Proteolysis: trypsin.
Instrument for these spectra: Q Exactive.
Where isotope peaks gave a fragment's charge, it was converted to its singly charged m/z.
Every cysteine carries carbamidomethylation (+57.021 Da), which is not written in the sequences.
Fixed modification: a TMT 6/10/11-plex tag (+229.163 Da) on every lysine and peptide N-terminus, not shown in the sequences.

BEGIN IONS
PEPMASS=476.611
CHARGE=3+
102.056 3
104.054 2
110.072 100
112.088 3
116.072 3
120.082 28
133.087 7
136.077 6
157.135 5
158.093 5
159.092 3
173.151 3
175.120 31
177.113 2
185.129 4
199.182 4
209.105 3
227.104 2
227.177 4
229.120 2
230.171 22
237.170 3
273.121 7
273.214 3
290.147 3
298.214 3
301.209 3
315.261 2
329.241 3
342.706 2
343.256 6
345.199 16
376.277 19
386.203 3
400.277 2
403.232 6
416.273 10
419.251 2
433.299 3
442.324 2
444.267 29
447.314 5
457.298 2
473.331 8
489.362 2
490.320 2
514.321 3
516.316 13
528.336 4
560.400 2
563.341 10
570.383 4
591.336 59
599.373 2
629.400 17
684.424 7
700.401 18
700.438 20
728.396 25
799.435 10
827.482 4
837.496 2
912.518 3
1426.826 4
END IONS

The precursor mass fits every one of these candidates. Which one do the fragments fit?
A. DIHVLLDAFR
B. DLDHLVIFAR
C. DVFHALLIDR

The answer is C, DVFHALLIDR. For the b and y ions, the match counts are 2 for A, 2 for B and 14 for C.

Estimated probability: 99%
Annotation:
imm. H: 110.072
b3: 591.336
y1: 175.120
b2: 444.267
imm. F: 120.082
b4: 728.396
tag ion: 230.171
y6: 700.438
a4: 700.401
y5: 629.400
b1: 345.199
y4: 516.316
a3: 563.341
b5: 799.435
a2: 416.273
y2-NH3: 273.121
y3: 403.232
y1-NH3: 158.093
int. AL-CO: 157.135
int. LL-CO: 199.182
int. LL: 227.177
int. AL: 185.129
int. ALL: 298.214
y2: 290.147
y3-NH3: 386.203
imm. R-NH3: 112.088
b6: 912.518
int. HA: 209.105
int. ID: 229.120
y7(2+): 419.251
y7: 837.496